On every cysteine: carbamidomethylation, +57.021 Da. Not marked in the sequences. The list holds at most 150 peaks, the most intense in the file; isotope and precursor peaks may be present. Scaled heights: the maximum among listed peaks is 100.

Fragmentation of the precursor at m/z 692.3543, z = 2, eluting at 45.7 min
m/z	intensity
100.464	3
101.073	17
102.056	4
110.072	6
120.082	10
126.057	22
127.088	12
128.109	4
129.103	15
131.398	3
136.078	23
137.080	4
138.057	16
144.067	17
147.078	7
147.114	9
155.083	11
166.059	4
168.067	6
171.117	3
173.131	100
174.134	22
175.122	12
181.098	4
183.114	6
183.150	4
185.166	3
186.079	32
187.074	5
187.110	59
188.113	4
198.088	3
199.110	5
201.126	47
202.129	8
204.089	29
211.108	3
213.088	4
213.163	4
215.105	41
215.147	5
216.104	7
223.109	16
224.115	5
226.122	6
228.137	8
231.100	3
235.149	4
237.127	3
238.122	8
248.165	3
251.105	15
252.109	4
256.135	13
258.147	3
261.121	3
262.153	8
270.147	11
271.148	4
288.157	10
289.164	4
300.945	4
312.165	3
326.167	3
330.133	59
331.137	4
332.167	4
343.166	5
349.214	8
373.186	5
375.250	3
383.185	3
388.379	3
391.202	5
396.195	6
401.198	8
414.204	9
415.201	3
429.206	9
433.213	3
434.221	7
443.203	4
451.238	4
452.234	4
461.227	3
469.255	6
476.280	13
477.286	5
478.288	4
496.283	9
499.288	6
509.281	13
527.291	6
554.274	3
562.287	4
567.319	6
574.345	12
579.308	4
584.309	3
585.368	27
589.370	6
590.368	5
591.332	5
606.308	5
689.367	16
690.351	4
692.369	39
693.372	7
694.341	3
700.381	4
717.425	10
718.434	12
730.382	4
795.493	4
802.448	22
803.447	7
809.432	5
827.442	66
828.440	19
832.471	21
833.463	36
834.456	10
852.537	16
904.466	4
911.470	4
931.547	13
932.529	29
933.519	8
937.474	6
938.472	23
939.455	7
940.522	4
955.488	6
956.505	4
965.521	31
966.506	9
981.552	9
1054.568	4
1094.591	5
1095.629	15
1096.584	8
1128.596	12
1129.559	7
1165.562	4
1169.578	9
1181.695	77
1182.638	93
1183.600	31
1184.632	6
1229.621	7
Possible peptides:
1. DVDVQPYAFTTK - almost certain
Modifications: none; Chemical formula: C63H94N14O21; Precursor error: +16.1 ppm; Intensity explained: 23%; Backbone bonds with an ion: 10 of 11; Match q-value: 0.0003
Fragment annotation: 101.073: immonium Q | 120.082: immonium F | 129.103: y1-H2O | 136.078: immonium Y | 137.080: immonium Y+i | 147.114: y1 | 187.110: a2 | 188.113: a2+i | 215.105: b2 | 248.165: y2 | 330.133: b3 | 331.137: b3+i | 343.166: int. DVQ | 349.214: y3 | 429.206: b4 | 469.255: y8-H2O^2 | 496.283: y4 | 567.319: y5 | 730.382: y6 | 809.432: y7-H2O | 827.442: y7 | 828.440: y7+i | 938.472: y8-NH3 | 955.488: y8 | 1054.568: y9

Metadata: Organism: Homo sapiens. Sample details: strain: HK-2; material: cells; treatment: sodium oxalate. Digestion enzyme: trypsin. How were the spectra acquired? On Q Exactive, using HCD.